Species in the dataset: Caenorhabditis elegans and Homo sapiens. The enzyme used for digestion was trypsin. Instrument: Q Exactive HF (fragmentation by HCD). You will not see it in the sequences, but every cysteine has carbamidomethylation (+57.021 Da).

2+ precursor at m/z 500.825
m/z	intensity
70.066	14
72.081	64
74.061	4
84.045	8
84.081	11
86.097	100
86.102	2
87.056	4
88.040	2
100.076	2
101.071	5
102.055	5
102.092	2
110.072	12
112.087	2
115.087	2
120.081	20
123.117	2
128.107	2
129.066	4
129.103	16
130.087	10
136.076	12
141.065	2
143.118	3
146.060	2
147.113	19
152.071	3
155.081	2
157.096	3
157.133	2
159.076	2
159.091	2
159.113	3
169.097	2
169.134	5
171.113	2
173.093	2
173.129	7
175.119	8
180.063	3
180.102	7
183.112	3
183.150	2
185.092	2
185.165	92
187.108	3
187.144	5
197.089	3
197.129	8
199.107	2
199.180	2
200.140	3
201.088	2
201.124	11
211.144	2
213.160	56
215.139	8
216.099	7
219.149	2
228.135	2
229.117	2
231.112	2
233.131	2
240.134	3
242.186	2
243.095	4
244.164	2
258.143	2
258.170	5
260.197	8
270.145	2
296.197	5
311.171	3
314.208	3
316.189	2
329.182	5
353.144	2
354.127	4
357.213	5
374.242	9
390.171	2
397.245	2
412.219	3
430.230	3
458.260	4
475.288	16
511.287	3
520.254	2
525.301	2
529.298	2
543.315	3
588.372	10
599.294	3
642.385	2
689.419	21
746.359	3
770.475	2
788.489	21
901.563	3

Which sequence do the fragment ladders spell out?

The neutral mass calculated from the precursor m/z 500.825 and charge 2+ is 999.635 Da.

y ladder as read from the C-terminus, with water plus a proton (19.018) as the base:
y1 147.113: +128.095 = K
y2 260.197: +113.084 = L/I
y3 374.242: +114.045 = N
y4 475.288: +101.046 = T
y5 588.372: +113.084 = L/I
y6 689.419: +101.047 = T
y7 788.489: +99.070 = V
Step from the last y ion to MH+: 212.15 = a mass that would fit L/I + V

Partial sequence: <gap 212.15>VTLTNLK. Any L could be I.

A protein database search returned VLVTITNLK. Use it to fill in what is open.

212.15 = VL (calculated 212.152)
Calculated mass 999.633 Da; observed 999.635 Da.

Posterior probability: 0.99
What each peak is:
* 147.113 = y(1)
* 260.197 = y(2)
* 374.242 = y(3)
* 475.288 = y(4)
* 588.372 = y(5)
* 689.419 = y(6)
* 788.489 = y(7)
* 213.160 = b(2)
* 129.103 = y(1)-18
* 130.087 = y(1)-17
* 242.186 = y(2)-18
* 357.213 = y(3)-17
* 458.260 = y(4)-17
* 770.475 = y(7)-18
* 185.165 = a(2)
* 173.129 = VT-28 internal
* 183.112 = VT-18 internal
* 187.144 = TI-28 internal
* 197.129 = TI-18 internal
* 200.140 = NL-28 internal
* 201.124 = VT internal
* 215.139 = TI internal
* 216.099 = TN internal
* 228.135 = NL internal
* 296.197 = LVT-18 internal
* 311.171 = ITN-18 internal
* 314.208 = LVT internal
* 316.189 = TIT internal
* 329.182 = ITN internal
* 430.230 = TITN internal
* 72.081 = imm V
* 74.061 = imm T
* 84.081 = imm K-17
* 86.097 = imm L/I
* 87.056 = imm N